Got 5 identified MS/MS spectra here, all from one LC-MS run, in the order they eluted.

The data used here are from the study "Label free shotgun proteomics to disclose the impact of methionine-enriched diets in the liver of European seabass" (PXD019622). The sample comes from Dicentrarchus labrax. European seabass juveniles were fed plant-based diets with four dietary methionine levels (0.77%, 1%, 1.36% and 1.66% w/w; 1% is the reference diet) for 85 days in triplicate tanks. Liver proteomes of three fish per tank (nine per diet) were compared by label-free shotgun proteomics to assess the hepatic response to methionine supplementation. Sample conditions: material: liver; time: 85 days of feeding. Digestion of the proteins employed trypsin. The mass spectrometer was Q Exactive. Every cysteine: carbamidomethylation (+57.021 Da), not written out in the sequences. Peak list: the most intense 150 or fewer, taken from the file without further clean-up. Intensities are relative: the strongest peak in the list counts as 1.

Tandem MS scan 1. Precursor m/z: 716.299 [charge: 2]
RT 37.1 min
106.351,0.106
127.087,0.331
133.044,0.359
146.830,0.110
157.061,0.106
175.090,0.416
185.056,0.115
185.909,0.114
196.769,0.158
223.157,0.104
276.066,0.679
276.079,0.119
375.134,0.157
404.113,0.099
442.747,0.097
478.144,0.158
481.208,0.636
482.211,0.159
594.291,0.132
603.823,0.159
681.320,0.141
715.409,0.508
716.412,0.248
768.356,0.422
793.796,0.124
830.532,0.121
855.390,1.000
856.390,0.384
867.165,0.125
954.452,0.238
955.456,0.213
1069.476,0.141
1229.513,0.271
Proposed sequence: AMCDVSSSISCSK, 0.99
Interpreted peaks: 481.208 (y4+) | 594.291 (y5+) | 681.320 (y6+) | 768.356 (y7+) | 855.390 (y8+) | 954.452 (y9+) | 1069.476 (y10+) | 1229.513 (y11+) | 478.144 (b4+) | 175.090 (a2+) | 276.066 (int(CD)) | 375.134 (int(CDV)) | 133.044 (C(cam) immonium) | 482.211 (y4+ 13C) | 856.390 (y8+ 13C) | 955.456 (y9+ 13C)

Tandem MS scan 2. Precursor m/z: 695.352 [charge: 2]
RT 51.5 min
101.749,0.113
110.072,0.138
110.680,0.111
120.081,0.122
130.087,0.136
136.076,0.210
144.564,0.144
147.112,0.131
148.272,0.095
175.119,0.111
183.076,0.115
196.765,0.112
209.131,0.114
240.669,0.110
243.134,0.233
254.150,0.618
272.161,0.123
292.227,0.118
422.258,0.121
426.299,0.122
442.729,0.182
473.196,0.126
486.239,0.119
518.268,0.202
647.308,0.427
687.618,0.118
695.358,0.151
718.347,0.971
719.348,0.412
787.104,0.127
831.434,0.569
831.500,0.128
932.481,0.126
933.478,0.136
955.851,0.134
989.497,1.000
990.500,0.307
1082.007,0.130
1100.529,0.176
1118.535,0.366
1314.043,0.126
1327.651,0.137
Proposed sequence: ASLEGTLAETQNR, 0.99
Interpreted peaks: 175.119 (y1+) | 518.268 (y4+) | 647.308 (y5+) | 718.347 (y6+) | 831.434 (y7+) | 932.481 (y8+) | 989.497 (y9+) | 1118.535 (y10+) | 272.161 (b3+) | 1100.529 (y10-H2O+) | 254.150 (b3-H2O+) | 243.134 (int(LE)) | 473.196 (int(ETQN)) | 719.348 (y6+ 13C) | 933.478 (y8+ 13C) | 990.500 (y9+ 13C)

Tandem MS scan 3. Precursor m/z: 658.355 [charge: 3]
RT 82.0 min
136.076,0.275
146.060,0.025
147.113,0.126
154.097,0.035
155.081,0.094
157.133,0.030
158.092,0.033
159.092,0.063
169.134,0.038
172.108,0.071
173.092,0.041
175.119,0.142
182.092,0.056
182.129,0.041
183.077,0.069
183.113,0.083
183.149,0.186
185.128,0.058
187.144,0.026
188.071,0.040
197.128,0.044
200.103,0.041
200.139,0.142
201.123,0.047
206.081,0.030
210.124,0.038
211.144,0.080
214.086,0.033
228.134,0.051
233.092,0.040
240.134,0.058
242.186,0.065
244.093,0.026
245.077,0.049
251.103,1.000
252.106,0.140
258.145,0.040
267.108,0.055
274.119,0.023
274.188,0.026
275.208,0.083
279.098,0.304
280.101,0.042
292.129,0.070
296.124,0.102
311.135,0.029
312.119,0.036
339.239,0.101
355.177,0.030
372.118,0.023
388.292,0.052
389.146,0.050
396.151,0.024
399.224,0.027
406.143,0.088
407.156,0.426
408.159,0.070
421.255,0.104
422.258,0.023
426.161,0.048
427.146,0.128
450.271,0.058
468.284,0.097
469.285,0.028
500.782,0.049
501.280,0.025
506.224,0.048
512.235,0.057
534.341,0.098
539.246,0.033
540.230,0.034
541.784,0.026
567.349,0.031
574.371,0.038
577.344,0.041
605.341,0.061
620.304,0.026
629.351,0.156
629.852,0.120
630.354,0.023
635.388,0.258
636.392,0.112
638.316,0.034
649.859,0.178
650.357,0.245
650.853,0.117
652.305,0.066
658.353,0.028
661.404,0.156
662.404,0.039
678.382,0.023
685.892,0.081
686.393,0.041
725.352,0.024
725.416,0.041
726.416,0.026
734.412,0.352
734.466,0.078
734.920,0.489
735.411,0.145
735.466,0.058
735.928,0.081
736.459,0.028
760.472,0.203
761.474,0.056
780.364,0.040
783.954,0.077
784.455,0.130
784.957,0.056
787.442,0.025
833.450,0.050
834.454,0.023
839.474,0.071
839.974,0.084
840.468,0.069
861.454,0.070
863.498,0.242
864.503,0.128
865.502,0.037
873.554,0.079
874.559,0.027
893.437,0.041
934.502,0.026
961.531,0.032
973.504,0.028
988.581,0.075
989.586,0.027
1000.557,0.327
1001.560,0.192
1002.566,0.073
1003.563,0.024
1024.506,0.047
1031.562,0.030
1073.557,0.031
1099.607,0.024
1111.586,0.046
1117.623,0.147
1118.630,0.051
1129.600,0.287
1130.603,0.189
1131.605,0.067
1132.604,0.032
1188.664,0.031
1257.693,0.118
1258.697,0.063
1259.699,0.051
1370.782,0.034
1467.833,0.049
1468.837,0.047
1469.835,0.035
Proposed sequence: DYQVPLKEHEVTIFVR, 0.99
Interpreted peaks: 175.119 (y1+) | 274.188 (y2+) | 421.255 (y3+) | 534.341 (y4+) | 635.388 (y5+) | 863.498 (y7+) | 1000.557 (y8+) | 500.782 (y8++) | 1129.600 (y9+) | 1257.693 (y10+) | 629.351 (y10++) | 1370.782 (y11+) | 685.892 (y11++) | 1467.833 (y12+) | 783.954 (y13++) | 279.098 (b2+) | 407.156 (b3+) | 506.224 (b4+) | 973.504 (b8+) | 620.304 (b10++) | 158.092 (y1-NH3+) | 1111.586 (y9-H2O+) | 725.416 (y12-H2O++) | 839.474 (y14-NH3++) | 389.146 (b3-H2O+) | 251.103 (a2+) | 658.353 (p+++) | 169.134 (int(VP-CO)) | 183.113 (int(VT-H2O)) | 183.149 (int(PL-CO)) | 197.128 (int(VP)) | 200.139 (int(QV-CO)) | 201.123 (int(VT)) | 211.144 (int(PL)) | 228.134 (int(QV)) | 240.134 (int(KE-H2O)) | 242.186 (int(LK)) | 258.145 (int(KE)) | 267.108 (int(EH)) | 292.129 (int(YQ)) | 339.239 (int(PLK)) | 396.151 (int(EHE)) | 468.284 (int(PLKE)) | 605.341 (int(PLKEH)) | 136.076 (Y immonium) | 252.106 (a2+ 13C) | 280.101 (b2+ 13C) | 408.159 (b3+ 13C) | 422.258 (y3+ 13C) | 469.285 (int(PLKE) 13C) | 501.280 (y8++ 13C) | 629.852 (y10++ 13C) | 630.354 (y10++ 13C2) | 636.392 (y5+ 13C) | 686.393 (y11++ 13C) | 784.455 (y13++ 13C) | 784.957 (y13++ 13C2) | 839.974 (y14-NH3++ 13C) | 840.468 (y14-NH3++ 13C2) | 864.503 (y7+ 13C) | 865.502 (y7+ 13C2) | 1001.560 (y8+ 13C) | 1002.566 (y8+ 13C2) | 1003.563 (y8+ 13C3) | 1130.603 (y9+ 13C) | 1131.605 (y9+ 13C2) | 1132.604 (y9+ 13C3) | 1258.697 (y10+ 13C) | 1259.699 (y10+ 13C2) | 1468.837 (y12+ 13C) | 1469.835 (y12+ 13C2)

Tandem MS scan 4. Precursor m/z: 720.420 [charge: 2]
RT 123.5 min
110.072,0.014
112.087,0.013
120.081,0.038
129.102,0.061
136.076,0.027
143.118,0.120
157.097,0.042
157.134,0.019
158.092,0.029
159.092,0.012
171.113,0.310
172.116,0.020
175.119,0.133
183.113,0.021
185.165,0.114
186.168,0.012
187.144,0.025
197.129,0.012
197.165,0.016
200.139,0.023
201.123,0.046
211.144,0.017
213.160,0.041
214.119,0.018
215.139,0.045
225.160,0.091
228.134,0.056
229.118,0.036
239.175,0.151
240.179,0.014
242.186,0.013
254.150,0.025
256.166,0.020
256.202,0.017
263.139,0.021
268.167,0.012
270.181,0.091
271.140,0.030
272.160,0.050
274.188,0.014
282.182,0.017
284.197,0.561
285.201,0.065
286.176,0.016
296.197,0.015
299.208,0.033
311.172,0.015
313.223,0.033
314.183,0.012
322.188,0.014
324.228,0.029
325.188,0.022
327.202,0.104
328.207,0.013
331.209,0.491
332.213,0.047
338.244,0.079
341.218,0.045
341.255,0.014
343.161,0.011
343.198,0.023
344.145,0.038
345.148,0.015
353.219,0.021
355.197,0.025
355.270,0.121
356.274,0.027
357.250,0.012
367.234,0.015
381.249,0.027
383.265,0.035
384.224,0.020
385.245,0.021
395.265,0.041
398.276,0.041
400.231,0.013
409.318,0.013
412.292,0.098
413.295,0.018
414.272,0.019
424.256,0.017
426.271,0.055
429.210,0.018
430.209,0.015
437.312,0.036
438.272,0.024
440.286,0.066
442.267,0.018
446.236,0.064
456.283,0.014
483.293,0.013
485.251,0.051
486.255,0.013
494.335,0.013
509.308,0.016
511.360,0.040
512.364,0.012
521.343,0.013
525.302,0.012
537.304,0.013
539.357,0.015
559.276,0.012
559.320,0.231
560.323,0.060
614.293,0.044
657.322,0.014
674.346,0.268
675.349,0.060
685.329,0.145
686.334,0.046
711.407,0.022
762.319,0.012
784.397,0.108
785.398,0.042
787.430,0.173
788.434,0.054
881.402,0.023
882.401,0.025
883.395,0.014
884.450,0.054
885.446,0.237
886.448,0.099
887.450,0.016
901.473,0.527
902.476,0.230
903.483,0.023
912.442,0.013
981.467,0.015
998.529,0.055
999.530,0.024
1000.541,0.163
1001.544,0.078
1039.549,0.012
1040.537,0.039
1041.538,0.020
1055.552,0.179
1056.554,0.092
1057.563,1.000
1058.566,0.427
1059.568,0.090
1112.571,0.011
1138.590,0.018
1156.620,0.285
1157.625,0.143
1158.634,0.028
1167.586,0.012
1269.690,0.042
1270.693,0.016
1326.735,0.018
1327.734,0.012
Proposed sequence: LAAIAVAERVAAER, 0.90
Interpreted peaks: 175.119 (y1+) | 446.236 (y4+) | 901.473 (y8+) | 1000.541 (y9+) | 1326.735 (y13+) | 256.166 (b3+) | 440.286 (b5+) | 539.357 (b6+) | 158.092 (y1-NH3+) | 429.210 (y4-NH3+) | 884.450 (y8-NH3+) | 521.343 (b6-H2O+) | 157.134 (a2+) | 412.292 (a5+) | 511.360 (a6+) | 711.407 (p-H2O++) | 112.087 (R-NH3 immonium) | 413.295 (a5+ 13C) | 512.364 (a6+ 13C) | 902.476 (y8+ 13C) | 903.483 (y8+ 13C2) | 1001.544 (y9+ 13C) | 1327.734 (y13+ 13C)
Probably mixed in: VALTGLTVAEYFR, charge 2, m/z 720.40; its peaks: 171.113 (b2+) | 284.197 (b3+) | 322.188 (y2+) | 385.245 (b4+) | 442.267 (b5+) | 485.251 (y3+) | 614.293 (y4+) | 685.329 (y5+) | 784.397 (y6+) | 885.446 (y7+) | 998.529 (y8+) | 1055.552 (y9+) | 1269.690 (y11+)

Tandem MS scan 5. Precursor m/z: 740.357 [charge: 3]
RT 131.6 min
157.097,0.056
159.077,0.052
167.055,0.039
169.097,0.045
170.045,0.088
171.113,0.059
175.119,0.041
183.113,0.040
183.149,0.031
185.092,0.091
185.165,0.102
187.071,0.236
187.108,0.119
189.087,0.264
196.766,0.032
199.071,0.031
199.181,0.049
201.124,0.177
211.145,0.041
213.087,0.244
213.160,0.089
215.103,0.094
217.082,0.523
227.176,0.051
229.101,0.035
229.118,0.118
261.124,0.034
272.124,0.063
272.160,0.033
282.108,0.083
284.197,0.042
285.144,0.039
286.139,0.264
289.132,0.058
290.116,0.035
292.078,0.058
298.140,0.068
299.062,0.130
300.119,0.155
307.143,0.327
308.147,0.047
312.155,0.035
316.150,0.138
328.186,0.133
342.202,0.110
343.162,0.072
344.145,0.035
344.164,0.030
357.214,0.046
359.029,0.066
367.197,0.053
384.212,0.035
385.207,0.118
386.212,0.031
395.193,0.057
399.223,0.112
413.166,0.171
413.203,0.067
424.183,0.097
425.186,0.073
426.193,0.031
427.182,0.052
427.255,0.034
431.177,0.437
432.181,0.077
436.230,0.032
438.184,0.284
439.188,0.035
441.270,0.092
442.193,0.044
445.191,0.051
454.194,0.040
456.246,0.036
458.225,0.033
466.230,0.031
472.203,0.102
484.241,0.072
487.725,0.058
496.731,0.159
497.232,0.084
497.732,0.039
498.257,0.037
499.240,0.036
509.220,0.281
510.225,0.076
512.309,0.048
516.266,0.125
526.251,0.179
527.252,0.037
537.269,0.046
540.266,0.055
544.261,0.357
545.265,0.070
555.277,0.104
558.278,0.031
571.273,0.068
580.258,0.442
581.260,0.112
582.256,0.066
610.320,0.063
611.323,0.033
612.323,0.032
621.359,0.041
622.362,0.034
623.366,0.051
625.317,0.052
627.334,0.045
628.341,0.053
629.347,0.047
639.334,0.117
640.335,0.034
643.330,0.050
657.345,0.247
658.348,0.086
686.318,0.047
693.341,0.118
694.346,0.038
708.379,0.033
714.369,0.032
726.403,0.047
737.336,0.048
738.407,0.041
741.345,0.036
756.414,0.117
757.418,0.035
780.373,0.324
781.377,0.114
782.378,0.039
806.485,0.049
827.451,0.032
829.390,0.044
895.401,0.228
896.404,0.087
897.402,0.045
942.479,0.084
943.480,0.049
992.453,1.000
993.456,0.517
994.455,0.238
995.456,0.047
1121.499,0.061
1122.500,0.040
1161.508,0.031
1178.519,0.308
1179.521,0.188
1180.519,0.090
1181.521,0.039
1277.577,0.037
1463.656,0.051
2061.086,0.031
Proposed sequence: SEVDIIVADVGEPDSLAAMCK, 0.99
Interpreted peaks: 307.143 (y2+) | 438.184 (y3+) | 509.220 (y4+) | 580.258 (y5+) | 693.341 (y6+) | 780.373 (y7+) | 895.401 (y8+) | 992.453 (y9+) | 496.731 (y9++) | 1121.499 (y10+) | 1178.519 (y11+) | 1277.577 (y12+) | 1463.656 (y14+) | 217.082 (b2+) | 316.150 (b3+) | 431.177 (b4+) | 544.261 (b5+) | 657.345 (b6+) | 756.414 (b7+) | 827.451 (b8+) | 942.479 (b9+) | 289.132 (y2-H2O+) | 290.116 (y2-NH3+) | 487.725 (y9-H2O++) | 199.071 (b2-H2O+) | 298.140 (b3-H2O+) | 413.166 (b4-H2O+) | 526.251 (b5-H2O+) | 639.334 (b6-H2O+) | 738.407 (b7-H2O+) | 189.087 (a2+) | 516.266 (a5+) | 629.347 (a6+) | 157.097 (int(VG)) | 159.077 (int(AD-CO)) | 171.113 (int(VA)) | 183.113 (int(SL-H2O)) | 185.092 (int(PD-CO)) | 185.165 (int(IV-CO)) | 187.071 (int(AD)) | 187.108 (int(VD-CO)) | 199.181 (int(II-CO)) | 201.124 (int(SL)) | 213.087 (int(PD)) | 213.160 (int(IV)) | 215.103 (int(VD)) | 227.176 (int(II)) | 229.118 (int(EV)) | 272.124 (int(DVG)) | 272.160 (int(SLA)) | 282.108 (int(PDS-H2O)) | 284.197 (int(IVA)) | 286.139 (int(VAD)) | 292.078 (int(MC)) | 300.119 (int(PDS)) | 328.186 (int(VDI)) | 342.202 (int(DII)) | 343.162 (int(ADVG)) | 344.145 (int(EVD)) | 385.207 (int(VADV)) | 399.223 (int(IVAD)) | 413.203 (int(PDSL)) | 441.270 (int(VDII)) | 484.241 (int(PDSLA)) | 555.277 (int(PDSLAA)) | 308.147 (y2+ 13C) | 344.164 (int(ADVG) 13C) | 386.212 (int(VADV) 13C) | 432.181 (b4+ 13C) | 439.188 (y3+ 13C) | 497.232 (y9++ 13C) | 497.732 (y9++ 13C2) | 510.225 (y4+ 13C) | 527.252 (b5-H2O+ 13C) | 545.265 (b5+ 13C) | 581.260 (y5+ 13C) | 640.335 (b6-H2O+ 13C) | 658.348 (b6+ 13C) | 694.346 (y6+ 13C) | 757.418 (b7+ 13C) | 781.377 (y7+ 13C) | 782.378 (y7+ 13C2) | 896.404 (y8+ 13C) | 897.402 (y8+ 13C2) | 943.480 (b9+ 13C) | 993.456 (y9+ 13C) | 994.455 (y9+ 13C2) | 995.456 (y9+ 13C3) | 1122.500 (y10+ 13C) | 1179.521 (y11+ 13C) | 1180.519 (y11+ 13C2) | 1181.521 (y11+ 13C3)